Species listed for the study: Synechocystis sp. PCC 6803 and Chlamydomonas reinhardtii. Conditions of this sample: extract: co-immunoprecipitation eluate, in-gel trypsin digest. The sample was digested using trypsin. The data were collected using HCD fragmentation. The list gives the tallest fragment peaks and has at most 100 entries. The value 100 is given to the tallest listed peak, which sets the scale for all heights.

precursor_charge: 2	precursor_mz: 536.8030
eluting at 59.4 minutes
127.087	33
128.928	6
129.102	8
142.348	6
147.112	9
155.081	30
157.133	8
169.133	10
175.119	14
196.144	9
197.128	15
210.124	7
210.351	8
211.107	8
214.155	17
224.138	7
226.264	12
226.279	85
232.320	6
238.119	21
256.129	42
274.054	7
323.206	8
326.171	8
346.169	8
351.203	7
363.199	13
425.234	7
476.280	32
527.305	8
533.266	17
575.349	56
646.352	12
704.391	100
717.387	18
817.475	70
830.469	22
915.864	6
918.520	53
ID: GPTLEVITSR - 99%
Modified residues: none
Formula: C46H81N13O16
Monoisotopic mass: 1071.5924 Da
Bond coverage: 7 of 9
Protein match: Uncharacterized protein (CHLRE_17g744147v5, A0A2K3CS00)
Protein positions: 1485-1494
Precursor neutral mass: 1071.591 Da
Annotated peaks: 175.119 (y1); 363.199 (y3); 476.280 (y4); 575.349 (y5); 704.391 (y6); 817.475 (y7); 918.520 (y8); 155.081 (b2); 256.129 (b3); 346.169 (y3-NH3); 238.119 (b3-H2O); 351.203 (b4-H2O); 127.087 (a2)